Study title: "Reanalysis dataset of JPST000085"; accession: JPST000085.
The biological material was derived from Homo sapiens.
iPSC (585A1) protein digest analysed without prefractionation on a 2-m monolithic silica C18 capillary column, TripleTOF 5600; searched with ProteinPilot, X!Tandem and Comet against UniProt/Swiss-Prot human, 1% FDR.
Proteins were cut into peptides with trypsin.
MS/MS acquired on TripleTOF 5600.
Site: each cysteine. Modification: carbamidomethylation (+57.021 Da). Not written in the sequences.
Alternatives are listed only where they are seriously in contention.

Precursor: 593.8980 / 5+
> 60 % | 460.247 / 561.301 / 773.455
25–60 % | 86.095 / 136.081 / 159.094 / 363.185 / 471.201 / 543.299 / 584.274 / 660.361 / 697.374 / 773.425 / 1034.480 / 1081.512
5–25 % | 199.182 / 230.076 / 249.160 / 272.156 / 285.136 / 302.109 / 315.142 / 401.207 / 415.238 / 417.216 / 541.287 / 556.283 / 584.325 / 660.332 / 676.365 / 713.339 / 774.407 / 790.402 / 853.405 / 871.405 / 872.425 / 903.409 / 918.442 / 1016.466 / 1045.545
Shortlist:
1. ILGQEGDASYLASEISTWDGVIVTPSEK (confidence 0.90)
Elemental formula: C131H205N31O47
Calculated mass: 2964.4604 Da
Protein: Interleukin enhancer-binding factor 2 (ILF2, Q12905)
Species: Homo sapiens
Measured neutral mass: 2964.454 Da
Order not shown by the fragments: I1-D7, A8-S9, L11-V21, V23-T24, S26-K28
Annotated peaks: 363.19 (y3), 460.25 (y4), 660.36 (y6), 773.46 (y7), 713.34 (b7), 871.41 (b9), 1034.48 (b10), 853.41 (b9-H2O), 1016.47 (b10-H2O), 199.18 (a2), 86.10 (imm L/I), 159.09 (imm W)